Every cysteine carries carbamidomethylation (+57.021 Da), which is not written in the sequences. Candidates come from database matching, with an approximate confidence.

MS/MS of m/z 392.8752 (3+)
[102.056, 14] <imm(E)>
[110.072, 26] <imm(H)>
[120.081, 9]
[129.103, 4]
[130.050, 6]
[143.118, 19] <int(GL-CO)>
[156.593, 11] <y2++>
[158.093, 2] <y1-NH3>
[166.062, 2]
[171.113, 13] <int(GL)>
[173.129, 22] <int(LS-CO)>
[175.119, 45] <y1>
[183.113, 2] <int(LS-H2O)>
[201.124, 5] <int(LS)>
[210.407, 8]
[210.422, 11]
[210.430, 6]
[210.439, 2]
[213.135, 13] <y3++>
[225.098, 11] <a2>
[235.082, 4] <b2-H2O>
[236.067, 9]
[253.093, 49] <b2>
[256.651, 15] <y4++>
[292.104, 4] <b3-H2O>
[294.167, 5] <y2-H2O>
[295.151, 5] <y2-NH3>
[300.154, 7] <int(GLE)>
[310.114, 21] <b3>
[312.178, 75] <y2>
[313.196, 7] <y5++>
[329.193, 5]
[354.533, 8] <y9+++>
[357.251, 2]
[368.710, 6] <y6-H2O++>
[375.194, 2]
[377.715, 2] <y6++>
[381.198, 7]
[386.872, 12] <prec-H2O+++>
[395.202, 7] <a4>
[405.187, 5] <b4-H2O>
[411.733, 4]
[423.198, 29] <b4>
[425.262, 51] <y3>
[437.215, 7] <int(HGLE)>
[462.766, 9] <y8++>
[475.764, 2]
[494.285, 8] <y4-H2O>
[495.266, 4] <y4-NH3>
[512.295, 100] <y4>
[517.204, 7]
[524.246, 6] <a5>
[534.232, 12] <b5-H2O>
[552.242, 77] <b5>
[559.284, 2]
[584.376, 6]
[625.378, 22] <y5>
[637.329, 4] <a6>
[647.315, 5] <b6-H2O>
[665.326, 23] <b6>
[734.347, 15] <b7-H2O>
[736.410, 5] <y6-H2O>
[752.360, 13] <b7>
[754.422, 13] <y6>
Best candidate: DHGLELSIHR
Confidence in the match: 99%
Close rivals: none
Molecular formula: C50H81N17O16
Mass error: -0.8 ppm
Matched intensity: 90%
Observed mass: 1175.604 Da

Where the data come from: Organism(s): Homo sapiens. Sample conditions: strain: U2OS; material: cells; method: Q Exactive HF. Cleavage enzyme: trypsin. The experiment used HCD for fragmentation.